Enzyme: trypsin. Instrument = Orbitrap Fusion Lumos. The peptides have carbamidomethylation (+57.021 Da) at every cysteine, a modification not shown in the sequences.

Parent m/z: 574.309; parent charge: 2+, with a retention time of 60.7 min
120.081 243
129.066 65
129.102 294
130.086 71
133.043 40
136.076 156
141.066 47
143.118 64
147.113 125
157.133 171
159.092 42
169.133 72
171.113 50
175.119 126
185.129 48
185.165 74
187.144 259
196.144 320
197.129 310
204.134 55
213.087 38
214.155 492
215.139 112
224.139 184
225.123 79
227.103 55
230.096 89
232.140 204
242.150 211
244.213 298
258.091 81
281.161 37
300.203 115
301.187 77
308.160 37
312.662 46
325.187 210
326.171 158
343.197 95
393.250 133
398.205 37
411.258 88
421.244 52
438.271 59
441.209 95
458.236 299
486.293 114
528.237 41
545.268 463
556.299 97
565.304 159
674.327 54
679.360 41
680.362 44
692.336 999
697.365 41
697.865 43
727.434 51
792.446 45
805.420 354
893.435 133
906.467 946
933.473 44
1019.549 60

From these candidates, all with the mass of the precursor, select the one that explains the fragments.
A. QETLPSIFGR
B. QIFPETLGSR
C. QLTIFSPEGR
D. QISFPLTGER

Candidate C: QLTIFSPEGR.

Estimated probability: 0.99
What each peak is:
* 120.081 = imm(F)
* 175.119 = y1
* 187.144 = internal-LT-CO
* 197.129 = internal-LT-H2O
* 214.155 = a2
* 215.139 = internal-LT
* 224.139 = b2-H2O
* 225.123 = b2-NH3
* 227.103 = internal-PE
* 232.140 = y2
* 242.150 = b2
* 325.187 = b3-H2O
* 326.171 = b3-NH3
* 343.197 = b3
* 438.271 = b4-H2O
* 441.209 = y4-NH3
* 458.236 = y4
* 528.237 = y5-NH3
* 545.268 = y5
* 565.304 = parent-H2O²⁺
* 674.327 = y6-H2O
* 692.336 = y6
* 805.420 = y7
* 906.467 = y8
* 1019.549 = y9